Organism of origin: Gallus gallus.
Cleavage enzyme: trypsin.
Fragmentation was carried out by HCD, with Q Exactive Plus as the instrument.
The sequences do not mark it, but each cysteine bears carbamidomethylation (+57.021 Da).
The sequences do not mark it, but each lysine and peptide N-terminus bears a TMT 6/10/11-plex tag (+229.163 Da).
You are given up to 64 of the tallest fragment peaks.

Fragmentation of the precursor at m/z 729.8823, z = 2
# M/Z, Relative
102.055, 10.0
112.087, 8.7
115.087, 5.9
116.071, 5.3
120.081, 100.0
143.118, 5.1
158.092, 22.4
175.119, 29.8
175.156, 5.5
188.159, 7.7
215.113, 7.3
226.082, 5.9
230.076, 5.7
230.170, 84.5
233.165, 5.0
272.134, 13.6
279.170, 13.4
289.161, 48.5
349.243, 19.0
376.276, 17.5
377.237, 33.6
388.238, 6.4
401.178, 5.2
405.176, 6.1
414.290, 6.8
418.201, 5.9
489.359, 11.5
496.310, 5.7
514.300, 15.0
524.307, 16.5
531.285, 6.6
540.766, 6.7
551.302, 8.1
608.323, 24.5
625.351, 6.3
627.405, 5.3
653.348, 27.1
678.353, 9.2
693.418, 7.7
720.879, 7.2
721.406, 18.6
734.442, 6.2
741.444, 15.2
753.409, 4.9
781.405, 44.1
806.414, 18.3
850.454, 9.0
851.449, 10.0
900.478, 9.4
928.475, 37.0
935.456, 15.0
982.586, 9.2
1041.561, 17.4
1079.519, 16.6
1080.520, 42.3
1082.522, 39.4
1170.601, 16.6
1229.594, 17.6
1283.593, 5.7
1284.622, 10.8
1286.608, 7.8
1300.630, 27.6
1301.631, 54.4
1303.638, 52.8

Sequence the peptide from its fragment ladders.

Precursor m/z 729.8823 at 2+ works out to 1457.750 Da neutral mass.

y ions read from the C-terminal end; the starting point is water plus a proton (19.018):
y1 175.119: +156.101 = R
y? 289.161: +114.042 = a mass that would fit N, or G + G
y? 418.201: +129.040 = E
y? 531.285: +113.084 = L/I
y? 678.353: +147.068 = F
y? 806.414: +128.061 = Q
y? 935.456: +129.042 = E
y? 1082.522: +147.066 = F
Last y ion to MH+: 376.24 = F with the terminal +229.16

b-ion ladder, read starting at the N-terminus, from a single proton (1.007):
b1 377.237: +376.230 = F with the terminal +229.16
b2 524.307: +147.070 = F
b3 653.348: +129.041 = E
b4 781.405: +128.057 = Q
b5 928.475: +147.070 = F
b6 1041.561: +113.086 = L/I
b7 1170.601: +129.040 = E
MH+ less water exceeds the last b ion by 270.15, corresponding to possibly N + R

Reading, N- to C-terminus: FFEQFLE[gap 114.042]R (unresolved stretches are given as masses). Leu and Ile weigh the same, so both are written L.

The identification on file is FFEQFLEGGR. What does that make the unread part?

- GG: calculated 114.043, observed 114.042
Peptide mass: 1457.751 Da (calculated).

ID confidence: firm, 99%
Ions assigned:
  120.081 imm(F)
  230.170 tag ion
  289.161 y3
  781.405 b4
  1082.522 y9
  928.475 b5
  377.237 b1
  175.119 y1
  653.348 b3
  158.092 y1-NH3
  349.243 a1
  806.414 y7
  1041.561 b6
  1170.601 b7
  524.307 b2
  935.456 y8
  272.134 y3-NH3
  102.055 imm(E)
  900.478 a5
  678.353 y6
  112.087 imm(R-NH3)
  215.113 y2-NH3
  720.879 prec-H2O++
  531.285 y5
  625.351 a3
  405.176 internal FEQ
  418.201 y4
  496.310 a2
  401.178 y4-NH3
  753.409 a4